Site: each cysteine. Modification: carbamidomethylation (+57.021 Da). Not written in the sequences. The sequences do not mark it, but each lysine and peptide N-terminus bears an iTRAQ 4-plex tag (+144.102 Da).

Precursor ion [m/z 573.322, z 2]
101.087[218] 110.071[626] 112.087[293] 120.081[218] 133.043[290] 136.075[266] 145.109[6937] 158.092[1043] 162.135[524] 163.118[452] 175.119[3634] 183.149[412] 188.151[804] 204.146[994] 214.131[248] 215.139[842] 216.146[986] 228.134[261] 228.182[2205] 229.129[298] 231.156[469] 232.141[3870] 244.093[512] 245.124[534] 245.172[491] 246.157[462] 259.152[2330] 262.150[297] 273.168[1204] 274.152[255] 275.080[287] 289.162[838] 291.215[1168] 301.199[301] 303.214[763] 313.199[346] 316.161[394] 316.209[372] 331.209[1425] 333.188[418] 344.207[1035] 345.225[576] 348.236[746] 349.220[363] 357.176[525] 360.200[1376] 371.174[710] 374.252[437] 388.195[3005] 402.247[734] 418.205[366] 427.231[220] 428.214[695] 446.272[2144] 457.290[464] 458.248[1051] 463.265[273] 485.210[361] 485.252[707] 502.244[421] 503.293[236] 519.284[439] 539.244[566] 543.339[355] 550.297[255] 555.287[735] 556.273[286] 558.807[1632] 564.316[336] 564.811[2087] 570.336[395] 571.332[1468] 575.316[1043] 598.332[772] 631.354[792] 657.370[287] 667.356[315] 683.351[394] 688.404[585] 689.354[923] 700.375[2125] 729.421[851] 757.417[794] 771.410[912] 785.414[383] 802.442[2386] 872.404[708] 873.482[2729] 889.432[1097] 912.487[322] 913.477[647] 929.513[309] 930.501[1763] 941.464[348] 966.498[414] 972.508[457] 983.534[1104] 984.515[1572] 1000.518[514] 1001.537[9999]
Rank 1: QALNEISAR, probability 0.75 / AQNLEAISR, probability 0.15
Observed mass: 1144.629 Da
Marked peaks (top candidate):
- 112.09: Imm-R-NH3
- 145.11: intact tag
- 158.09: y1-NH3
- 175.12: y1
- 229.13: y2-NH3
- 245.17: a1
- 246.16: y2
- 273.17: b1
- 316.16: y3-NH3
- 316.21: a2
- 333.19: y3
- 344.21: b2
- 357.18: internal-LNE
- 428.21: internal-ALNE
- 446.27: y4
- 457.29: b3
- 543.34: a4
- 564.32: precursor-H2O^2
- 564.81: precursor-NH3^2
- 571.33: b4
- 575.32: y5
- 683.35: b5-NH3
- 689.35: y6
- 700.38: b5
- 785.41: y7-NH3
- 802.44: y7
- 873.48: y8

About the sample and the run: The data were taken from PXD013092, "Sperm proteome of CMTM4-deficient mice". Organism of origin: Mus musculus. Conditions of this sample: material: sperm; itraq mix: Cmtm4 knockout and wild type. Protease: trypsin. MS used: Q Exactive.